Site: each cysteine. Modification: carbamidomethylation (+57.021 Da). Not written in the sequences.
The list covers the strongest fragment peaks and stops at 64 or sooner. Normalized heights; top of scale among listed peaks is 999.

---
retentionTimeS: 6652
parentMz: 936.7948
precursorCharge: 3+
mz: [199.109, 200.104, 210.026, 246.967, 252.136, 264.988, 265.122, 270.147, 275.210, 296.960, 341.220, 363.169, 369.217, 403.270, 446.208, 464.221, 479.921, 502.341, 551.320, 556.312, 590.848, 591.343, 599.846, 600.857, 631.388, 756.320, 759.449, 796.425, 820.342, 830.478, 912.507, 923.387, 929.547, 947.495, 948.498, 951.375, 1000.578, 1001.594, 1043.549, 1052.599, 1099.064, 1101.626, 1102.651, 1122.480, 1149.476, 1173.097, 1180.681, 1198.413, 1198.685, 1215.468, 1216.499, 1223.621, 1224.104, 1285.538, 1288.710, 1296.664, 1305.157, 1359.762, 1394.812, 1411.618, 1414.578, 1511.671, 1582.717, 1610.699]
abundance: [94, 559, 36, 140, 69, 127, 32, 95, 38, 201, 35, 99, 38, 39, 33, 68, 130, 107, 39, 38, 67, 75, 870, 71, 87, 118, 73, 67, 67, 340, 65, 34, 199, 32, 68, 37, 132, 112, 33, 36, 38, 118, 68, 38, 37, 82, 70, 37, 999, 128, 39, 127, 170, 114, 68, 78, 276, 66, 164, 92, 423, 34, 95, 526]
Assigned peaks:
- 275.21: y2
- 403.27: y3
- 502.34: y4
- 631.39: y5
- 759.45: y6
- 830.48: y7
- 929.55: y8
- 1000.58: y9
- 1101.63: y10
- 551.32: y10^2
- 1198.69: y11
- 599.85: y11^2
- 1394.81: y13
- 1043.55: y18^2
- 1173.10: y20^2
- 1223.62: y21^2
- 1305.16: y22^2
- 200.10: b2
- 363.17: b3
- 464.22: b4
- 1122.48: b9
- 1285.54: b10
- 1414.58: b11
- 756.32: b12^2
- 1610.70: b13
- 912.51: y8-NH3
- 1180.68: y11-H2O
- 590.85: y11-H2O^2
- 591.34: y11-NH3^2
- 1099.06: y19-NH3^2
- 446.21: b4-H2O
- 1582.72: a13
- 199.11: int(PT)
- 252.14: int(PTA-H2O)
- 265.12: int(YT)
- 270.15: int(PTA)
- 369.22: int(VPTA)
Peptide matches:
* AQYTMQFDHYEPVPTAVAQEVQKK | very high, 99%
Modifications: none; Monoisotopic mass: 2807.3589 Da; Explained intensity: 76%; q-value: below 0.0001; Observed mass: 2807.363 Da; Stretches of unproven order: A1-Q2, M5-Q6, F7-H9

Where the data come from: enzyme=trypsin. Tandem mass spectra were obtained on Q Exactive.